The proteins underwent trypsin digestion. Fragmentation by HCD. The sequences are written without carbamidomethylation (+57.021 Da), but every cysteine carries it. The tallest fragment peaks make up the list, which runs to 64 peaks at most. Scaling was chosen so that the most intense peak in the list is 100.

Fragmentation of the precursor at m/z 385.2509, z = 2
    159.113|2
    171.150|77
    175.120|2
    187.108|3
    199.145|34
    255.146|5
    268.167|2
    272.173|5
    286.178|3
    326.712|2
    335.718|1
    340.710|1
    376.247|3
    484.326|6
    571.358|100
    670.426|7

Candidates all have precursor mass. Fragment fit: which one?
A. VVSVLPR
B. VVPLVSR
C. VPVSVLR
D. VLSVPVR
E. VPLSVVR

VVSVLPR, listed as A. For the b and y ions, the match counts are 8 for A, 6 for B, 3 for C, 3 for D and 3 for E.

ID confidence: 0.99
Annotation:
mz,ion
159.113,internal VS-CO
171.150,a_2
175.120,y_1
187.108,internal VS
199.145,b_2
255.146,y_2-NH3
268.167,b_3-H2O
272.173,y_2
286.178,b_3
326.712,y_6-H2O(2+)
335.718,y_6(2+)
376.247,precursor-H2O(2+)
484.326,y_4
571.358,y_5
670.426,y_6